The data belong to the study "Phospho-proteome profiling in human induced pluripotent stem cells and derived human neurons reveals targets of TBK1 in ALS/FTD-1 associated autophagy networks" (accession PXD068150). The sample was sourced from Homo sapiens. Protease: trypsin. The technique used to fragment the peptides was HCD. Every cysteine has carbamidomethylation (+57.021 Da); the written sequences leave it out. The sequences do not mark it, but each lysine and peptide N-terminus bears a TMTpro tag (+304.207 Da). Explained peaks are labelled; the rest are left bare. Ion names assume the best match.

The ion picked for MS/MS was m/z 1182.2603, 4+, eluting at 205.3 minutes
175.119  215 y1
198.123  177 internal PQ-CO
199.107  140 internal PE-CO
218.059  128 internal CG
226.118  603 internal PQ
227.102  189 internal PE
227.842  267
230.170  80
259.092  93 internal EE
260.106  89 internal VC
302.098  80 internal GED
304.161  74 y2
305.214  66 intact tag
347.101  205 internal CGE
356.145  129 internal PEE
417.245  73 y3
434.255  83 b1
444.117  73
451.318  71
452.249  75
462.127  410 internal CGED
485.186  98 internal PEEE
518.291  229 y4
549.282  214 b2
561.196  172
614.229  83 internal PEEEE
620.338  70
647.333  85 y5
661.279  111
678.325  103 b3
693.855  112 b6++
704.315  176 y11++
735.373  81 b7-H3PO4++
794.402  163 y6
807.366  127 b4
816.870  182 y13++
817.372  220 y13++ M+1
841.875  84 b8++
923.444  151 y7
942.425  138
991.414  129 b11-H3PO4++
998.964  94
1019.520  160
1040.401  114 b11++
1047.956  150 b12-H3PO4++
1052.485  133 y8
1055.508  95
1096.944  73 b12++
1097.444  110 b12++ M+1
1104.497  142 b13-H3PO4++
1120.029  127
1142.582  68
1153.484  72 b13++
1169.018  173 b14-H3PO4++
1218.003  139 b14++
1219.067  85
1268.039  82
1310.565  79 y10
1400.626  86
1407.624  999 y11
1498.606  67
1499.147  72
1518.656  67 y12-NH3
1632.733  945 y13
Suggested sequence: EDEEM[Oxidation]KT[Phospho]DS[Phospho]DDLLEVCGEDVPQPEEEEFETIER
ID confidence: very high
Calculated mass: 4724.9933 Da; Bond coverage: 21 of 32; From protein: Chromodomain-helicase-DNA-binding protein 1 (CHD1, O14646); Protein positions: 244-276; Taxon: Homo sapiens; Neutral mass: 4725.012 Da; Order not fixed by the main ion series: M5-K6, T7-D8, S9-D11, V15-V20, P21-Q22